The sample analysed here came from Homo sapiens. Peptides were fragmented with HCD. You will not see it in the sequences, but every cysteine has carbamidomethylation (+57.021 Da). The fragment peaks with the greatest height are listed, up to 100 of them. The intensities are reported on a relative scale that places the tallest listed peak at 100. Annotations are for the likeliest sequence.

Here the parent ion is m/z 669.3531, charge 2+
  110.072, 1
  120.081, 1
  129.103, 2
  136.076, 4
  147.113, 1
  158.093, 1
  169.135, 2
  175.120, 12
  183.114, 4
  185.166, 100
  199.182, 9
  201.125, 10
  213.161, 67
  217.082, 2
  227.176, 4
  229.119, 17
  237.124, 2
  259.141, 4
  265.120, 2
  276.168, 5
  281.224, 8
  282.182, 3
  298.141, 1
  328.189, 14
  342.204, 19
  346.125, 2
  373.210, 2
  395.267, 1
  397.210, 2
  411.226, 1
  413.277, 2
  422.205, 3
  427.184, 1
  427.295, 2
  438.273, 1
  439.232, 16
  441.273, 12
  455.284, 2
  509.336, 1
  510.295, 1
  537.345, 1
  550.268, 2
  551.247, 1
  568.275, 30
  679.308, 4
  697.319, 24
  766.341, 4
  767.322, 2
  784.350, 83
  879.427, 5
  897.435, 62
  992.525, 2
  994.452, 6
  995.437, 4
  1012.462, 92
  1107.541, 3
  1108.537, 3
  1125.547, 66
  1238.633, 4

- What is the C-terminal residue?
  That is arginine (R).

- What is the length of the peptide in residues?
  Its length is 11 residues.

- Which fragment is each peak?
  175.120 -> y(1), 276.168 -> y(2), 439.232 -> y(3), 568.275 -> y(4), 697.319 -> y(5), 784.350 -> y(6), 897.435 -> y(7), 1012.462 -> y(8), 1125.547 -> y(9), 1238.633 -> y(10), 213.161 -> b(2), 441.273 -> b(4), 158.093 -> y(1)-NH3, 259.141 -> y(2)-NH3, 422.205 -> y(3)-NH3, 550.268 -> y(4)-H2O, 551.247 -> y(4)-NH3, 679.308 -> y(5)-H2O, 766.341 -> y(6)-H2O, 767.322 -> y(6)-NH3, 879.427 -> y(7)-H2O, 994.452 -> y(8)-H2O, 995.437 -> y(8)-NH3, 1107.541 -> y(9)-H2O, 185.166 -> a(2), 413.277 -> a(4), 183.114 -> internal LS-H2O, 199.182 -> internal LI-CO, 201.125 -> internal LS, 217.082 -> internal SE, 227.176 -> internal LI, 229.119 -> internal ID, 237.124 -> internal YT-CO, 265.120 -> internal YT, 342.204 -> internal LID, 346.125 -> internal SEE, 136.076 -> imm. Y, 1108.537 -> y(9)-H2O M+1

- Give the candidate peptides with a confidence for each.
  VLIDLSEEYTR (confident, 99%)